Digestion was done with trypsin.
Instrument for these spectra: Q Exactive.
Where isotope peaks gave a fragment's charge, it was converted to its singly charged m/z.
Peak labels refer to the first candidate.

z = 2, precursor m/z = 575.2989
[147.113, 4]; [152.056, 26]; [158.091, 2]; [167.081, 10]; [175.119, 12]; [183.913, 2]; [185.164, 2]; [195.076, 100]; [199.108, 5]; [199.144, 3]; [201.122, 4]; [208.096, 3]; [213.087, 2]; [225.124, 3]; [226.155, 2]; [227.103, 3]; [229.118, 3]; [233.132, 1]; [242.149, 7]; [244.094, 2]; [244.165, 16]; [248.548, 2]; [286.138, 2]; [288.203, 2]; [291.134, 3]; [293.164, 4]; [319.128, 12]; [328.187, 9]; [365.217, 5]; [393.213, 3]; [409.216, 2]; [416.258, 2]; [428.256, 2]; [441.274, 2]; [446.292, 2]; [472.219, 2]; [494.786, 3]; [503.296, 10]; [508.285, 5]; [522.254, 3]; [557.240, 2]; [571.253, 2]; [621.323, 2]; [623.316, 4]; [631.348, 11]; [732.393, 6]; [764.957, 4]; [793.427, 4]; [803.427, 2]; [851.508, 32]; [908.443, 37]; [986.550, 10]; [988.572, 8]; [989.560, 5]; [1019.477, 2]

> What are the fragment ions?
y1 +R (175.119), y3 +AY (409.216), y4 +V (508.285), y5 +D (623.316), y7 +GL (793.427), y8 +D (908.443), b2 +LQ (242.149), y1-NH3 (158.091), y9-NH3 (1019.477), b2-NH3 (225.124)

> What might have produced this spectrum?
LQDGLDVAYR
Assignment confidence: very high, 99%